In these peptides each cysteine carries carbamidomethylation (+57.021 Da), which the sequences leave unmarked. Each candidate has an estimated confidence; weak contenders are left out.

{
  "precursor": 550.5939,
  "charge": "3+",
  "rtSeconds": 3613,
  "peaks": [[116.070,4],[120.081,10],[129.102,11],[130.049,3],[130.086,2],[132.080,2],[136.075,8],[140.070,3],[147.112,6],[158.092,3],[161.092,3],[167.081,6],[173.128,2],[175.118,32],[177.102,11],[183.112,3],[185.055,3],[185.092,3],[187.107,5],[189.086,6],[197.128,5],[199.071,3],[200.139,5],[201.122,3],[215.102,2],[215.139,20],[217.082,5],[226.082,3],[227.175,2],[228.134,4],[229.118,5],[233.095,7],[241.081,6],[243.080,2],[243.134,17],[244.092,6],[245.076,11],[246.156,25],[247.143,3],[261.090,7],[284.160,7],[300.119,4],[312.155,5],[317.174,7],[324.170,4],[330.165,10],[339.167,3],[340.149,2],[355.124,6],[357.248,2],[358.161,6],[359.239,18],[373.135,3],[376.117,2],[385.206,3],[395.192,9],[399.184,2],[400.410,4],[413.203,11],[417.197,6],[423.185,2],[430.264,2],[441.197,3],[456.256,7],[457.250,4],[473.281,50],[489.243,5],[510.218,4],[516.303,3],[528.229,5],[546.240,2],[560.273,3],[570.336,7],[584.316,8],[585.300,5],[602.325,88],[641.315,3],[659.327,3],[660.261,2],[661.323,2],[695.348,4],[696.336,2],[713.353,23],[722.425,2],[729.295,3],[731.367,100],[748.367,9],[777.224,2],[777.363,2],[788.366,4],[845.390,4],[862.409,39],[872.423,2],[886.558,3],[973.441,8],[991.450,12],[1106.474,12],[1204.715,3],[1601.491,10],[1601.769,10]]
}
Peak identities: 175.118 (y1+), 246.156 (y2+), 359.239 (y3+), 473.281 (y4+), 602.325 (y5+), 731.367 (y6+), 862.409 (y7+), 991.450 (y8+), 1106.474 (y9+), 243.134 (b2+), 330.165 (b3+), 659.327 (b6+), 788.366 (b7+), 158.092 (y1-NH3+), 456.256 (y4-NH3+), 584.316 (y5-H2O+), 585.300 (y5-NH3+), 713.353 (y6-H2O+), 973.441 (y8-H2O+), 312.155 (b3-H2O+), 413.203 (b4-H2O+), 641.315 (b6-H2O+), 215.139 (a2+), 161.092 (int(ST-CO)), 189.086 (int(ST)), 199.071 (int(ES-H2O)), 200.139 (int(NL-CO)), 201.122 (int(LD-CO)), 217.082 (int(ES)), 226.082 (int(EN-H2O)), 228.134 (int(NL)), 229.118 (int(LD)), 233.095 (int(EM-CO)), 243.080 (int(EM-H2O)), 244.092 (int(EN)), 245.076 (int(DE)), 261.090 (int(EM)), 340.149 (int(LDE-H2O)), 355.124 (int(EEN-H2O)), 358.161 (int(LDE)), 373.135 (int(EEN)), 376.117 (int(DEM)), 417.197 (int(STLD))
Matches:
#1 LESTLDEMEENLAR (confident, 99%)
Formula: C67H112N18O28S; Theoretical neutral mass: 1648.7614 Da; Backbone bonds with an ion: 11 of 13; Order taken from the database: L1-E2, T4-L5

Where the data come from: Sample species: Schistosoma mansoni. The protein sample was treated with trypsin for digestion. Acquisition was done on Q Exactive HF.